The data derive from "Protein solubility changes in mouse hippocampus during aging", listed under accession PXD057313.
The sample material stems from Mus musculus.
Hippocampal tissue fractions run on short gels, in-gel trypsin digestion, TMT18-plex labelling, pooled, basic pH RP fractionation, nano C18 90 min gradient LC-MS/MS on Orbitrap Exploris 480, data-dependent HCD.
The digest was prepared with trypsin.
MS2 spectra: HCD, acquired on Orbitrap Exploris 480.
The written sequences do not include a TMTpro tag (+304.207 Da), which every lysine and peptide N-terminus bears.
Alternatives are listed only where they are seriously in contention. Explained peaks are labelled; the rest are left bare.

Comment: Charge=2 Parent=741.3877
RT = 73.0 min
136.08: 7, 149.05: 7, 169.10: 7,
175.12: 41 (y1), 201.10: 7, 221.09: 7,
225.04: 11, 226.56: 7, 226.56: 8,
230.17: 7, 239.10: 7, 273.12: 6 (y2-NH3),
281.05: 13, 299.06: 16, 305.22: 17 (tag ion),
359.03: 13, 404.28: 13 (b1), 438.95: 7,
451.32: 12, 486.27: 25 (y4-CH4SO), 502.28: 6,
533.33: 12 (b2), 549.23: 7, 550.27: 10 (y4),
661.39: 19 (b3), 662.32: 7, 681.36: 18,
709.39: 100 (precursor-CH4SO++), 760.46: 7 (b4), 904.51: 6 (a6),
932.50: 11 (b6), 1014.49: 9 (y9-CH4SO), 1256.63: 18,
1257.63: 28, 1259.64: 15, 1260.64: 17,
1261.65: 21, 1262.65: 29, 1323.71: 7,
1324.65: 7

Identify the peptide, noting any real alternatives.
VEQVGDM[+15.9949]IDR (99%)

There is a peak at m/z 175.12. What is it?
The peak at m/z 175.12 is y1: the last residue (R), charge 1+.

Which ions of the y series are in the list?
y1 and y4.